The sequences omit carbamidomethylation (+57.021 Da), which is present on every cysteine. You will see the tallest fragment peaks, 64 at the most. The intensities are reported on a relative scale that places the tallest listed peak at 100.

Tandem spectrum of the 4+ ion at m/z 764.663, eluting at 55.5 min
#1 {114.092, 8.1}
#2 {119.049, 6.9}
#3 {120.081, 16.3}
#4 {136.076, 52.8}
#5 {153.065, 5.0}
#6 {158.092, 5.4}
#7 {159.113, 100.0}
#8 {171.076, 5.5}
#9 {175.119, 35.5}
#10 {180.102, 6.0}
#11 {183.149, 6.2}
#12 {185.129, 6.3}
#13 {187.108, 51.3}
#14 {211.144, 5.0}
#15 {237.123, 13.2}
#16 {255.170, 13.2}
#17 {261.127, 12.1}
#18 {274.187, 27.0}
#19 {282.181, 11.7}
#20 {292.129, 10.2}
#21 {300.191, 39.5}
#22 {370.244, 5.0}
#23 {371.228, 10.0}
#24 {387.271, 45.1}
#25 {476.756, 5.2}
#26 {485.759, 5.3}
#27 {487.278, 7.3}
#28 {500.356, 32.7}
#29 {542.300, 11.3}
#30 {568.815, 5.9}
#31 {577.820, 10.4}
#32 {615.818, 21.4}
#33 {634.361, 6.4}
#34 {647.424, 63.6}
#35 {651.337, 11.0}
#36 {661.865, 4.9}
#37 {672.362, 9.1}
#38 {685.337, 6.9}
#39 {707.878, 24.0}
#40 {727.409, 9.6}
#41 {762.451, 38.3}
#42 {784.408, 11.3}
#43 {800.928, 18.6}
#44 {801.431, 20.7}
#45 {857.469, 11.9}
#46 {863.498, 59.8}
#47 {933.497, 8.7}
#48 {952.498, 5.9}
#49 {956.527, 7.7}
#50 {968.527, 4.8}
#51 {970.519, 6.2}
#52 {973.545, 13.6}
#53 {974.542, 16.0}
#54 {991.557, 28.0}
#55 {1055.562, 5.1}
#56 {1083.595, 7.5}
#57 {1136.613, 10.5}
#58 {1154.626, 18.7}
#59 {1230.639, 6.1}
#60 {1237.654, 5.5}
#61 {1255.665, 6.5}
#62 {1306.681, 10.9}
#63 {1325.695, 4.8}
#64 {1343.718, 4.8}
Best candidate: SVIAPLAEHHVSVLM[Oxidation]LSTYQTDFILVR, probability 99%
PTMs: oxidation on M15; Molecular formula: C139H223N35O40S; Monoisotopic mass: 3054.6212 Da; Source protein: Cytosolic arginine sensor for mTORC1 subunit 1 (CASTOR1, Q8WTX7); Location: 100-126; Taxon: Homo sapiens; Observed mass: 3054.623 Da
Labelled peaks:
120.081,immonium F
136.076,immonium Y
158.092,y_1-NH3
159.113,a_2
175.119,y_1
183.149,PL-CO internal
185.129,IA internal
187.108,b_2
211.144,PL internal
261.127,LM[Oxidation] internal
274.187,y_2
282.181,b_3-H2O
292.129,YQ internal
300.191,b_3
370.244,y_3-NH3
371.228,b_4
387.271,y_3
487.278,y_8-H2O^2+
500.356,y_4
568.815,b_11-H2O^2+
577.820,b_11^2+
647.424,y_5
661.865,b_13-H2O^2+
685.337,PLAEHH internal
727.409,b_14^2+
762.451,y_6
800.928,b_15^2+
801.431,b_15^2+ isotope
857.469,b_16^2+
863.498,y_7
973.545,y_8-H2O
974.542,y_8-H2O isotope
991.557,y_8
1055.562,b_10
1136.613,b_11-H2O
1154.626,b_11
1237.654,y_10-H2O
1255.665,y_10

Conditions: The sample material stems from Homo sapiens. For digestion, trypsin was used. Fragmentation was done with HCD.